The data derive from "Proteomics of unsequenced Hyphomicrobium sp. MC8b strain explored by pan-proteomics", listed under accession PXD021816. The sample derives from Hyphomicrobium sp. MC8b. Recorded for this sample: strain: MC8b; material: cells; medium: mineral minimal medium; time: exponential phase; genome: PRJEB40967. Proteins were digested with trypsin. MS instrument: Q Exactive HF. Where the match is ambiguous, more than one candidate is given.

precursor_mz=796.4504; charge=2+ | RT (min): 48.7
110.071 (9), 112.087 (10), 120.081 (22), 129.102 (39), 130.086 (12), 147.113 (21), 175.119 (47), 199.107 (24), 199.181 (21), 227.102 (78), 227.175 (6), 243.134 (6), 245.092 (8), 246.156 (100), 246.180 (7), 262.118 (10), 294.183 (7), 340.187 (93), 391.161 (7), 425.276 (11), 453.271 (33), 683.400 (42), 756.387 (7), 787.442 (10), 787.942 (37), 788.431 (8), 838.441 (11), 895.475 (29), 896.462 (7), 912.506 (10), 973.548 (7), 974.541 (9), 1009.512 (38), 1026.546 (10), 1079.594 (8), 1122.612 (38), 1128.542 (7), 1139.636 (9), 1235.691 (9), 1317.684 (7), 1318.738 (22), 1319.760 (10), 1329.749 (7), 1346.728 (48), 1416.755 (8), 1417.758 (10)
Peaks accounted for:
ion	m/z
y1	175.119
y2	246.156
y9	912.506
y10	1026.546
y11	1139.636
y13++	683.400
b2	227.102
b3	340.187
b4	453.271
b13	1346.728
b14	1417.758
y8-NH3	838.441
y9-NH3	895.475
y10-NH3	1009.512
y11-NH3	1122.612
y12-NH3	1235.691
a2	199.107
a4	425.276
a13	1318.738
parent-H2O++	787.442
parent-NH3++	787.942
internal-LI-CO	199.181
internal-LI	227.175
internal-EL	243.134
R-NH3 immonium	112.087
Putative peptide: PELIINGPGGRLEAR
Reliability: high, 99%
Modified residues: none
Monoisotopic mass: 1590.8842 Da
Share of listed intensity explained: 77%
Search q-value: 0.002
Precursor neutral mass: 1590.886 Da
Order not shown by the fragments: P1-E2, G7-E13